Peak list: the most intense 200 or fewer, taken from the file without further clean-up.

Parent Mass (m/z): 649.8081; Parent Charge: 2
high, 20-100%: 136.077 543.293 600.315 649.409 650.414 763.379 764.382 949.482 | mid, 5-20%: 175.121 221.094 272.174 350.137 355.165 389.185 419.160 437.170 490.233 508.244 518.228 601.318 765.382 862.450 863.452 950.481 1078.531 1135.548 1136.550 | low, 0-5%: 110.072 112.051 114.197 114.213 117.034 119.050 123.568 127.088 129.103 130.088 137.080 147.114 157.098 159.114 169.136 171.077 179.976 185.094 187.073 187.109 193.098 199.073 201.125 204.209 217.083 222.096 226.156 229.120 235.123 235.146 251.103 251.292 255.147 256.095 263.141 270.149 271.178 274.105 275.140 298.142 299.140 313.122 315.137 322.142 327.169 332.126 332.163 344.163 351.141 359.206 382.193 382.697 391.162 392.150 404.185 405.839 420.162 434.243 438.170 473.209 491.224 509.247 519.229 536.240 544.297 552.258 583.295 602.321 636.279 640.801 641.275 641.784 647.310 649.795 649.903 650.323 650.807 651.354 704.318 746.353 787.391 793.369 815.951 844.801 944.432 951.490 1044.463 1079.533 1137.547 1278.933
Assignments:
* 175.121 = y1
* 272.174 = y2
* 359.206 = y3
* 543.293 = y5
* 600.315 = y6
* 763.379 = y7
* 382.193 = y7^2
* 862.450 = y8
* 949.482 = y9
* 1078.531 = y10
* 1135.548 = y11
* 221.094 = b2
* 350.137 = b3
* 437.170 = b4
* 536.240 = b5
* 255.147 = y2-NH3
* 746.353 = y7-NH3
* 332.126 = b3-H2O
* 419.160 = b4-H2O
* 518.228 = b5-H2O
* 193.098 = a2
* 322.142 = a3
* 508.244 = a5
* 640.801 = precursor-H2O^2
* 157.098 = internal-PS-CO
* 159.114 = internal-SV-CO
* 185.094 = internal-PS
* 187.073 = internal-GE
* 187.109 = internal-SV
* 199.073 = internal-ES-H2O
* 217.083 = internal-ES
* 235.146 = internal-VY-CO
* 256.095 = internal-GES-H2O
* 263.141 = internal-VY
* 274.105 = internal-GES
* 136.077 = immonium Y
* 137.080 = immonium Y+i
* 222.096 = b2+i
* 351.141 = b3+i
* 382.697 = y7^2+i
* 420.162 = b4-H2O+i
* 438.170 = b4+i
* 509.247 = a5+i
* 519.229 = b5-H2O+i
* 544.297 = y5+i
* 601.318 = y6+i
* 602.321 = y6+2i
* 764.382 = y7+i
* 765.382 = y7+2i
* 863.452 = y8+i
* 950.481 = y9+i
* 951.490 = y9+2i
* 1079.533 = y10+i
* 1136.550 = y11+i
* 1137.547 = y11+2i
Assignment: YGESVYGPSSPR
Chance of being right: 99%
Modified residues: none; Error: +6.0 ppm; Bonds covered: 10 of 11; Protein: Acetylcholinesterase collagenic tail peptide (COLQ, Q9Y215); Species: Homo sapiens; Precursor neutral mass: 1297.602 Da; Order not fixed by the main ion series: P8-S9

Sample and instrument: This sample is of Homo sapiens origin. Fragmentation was carried out by HCD.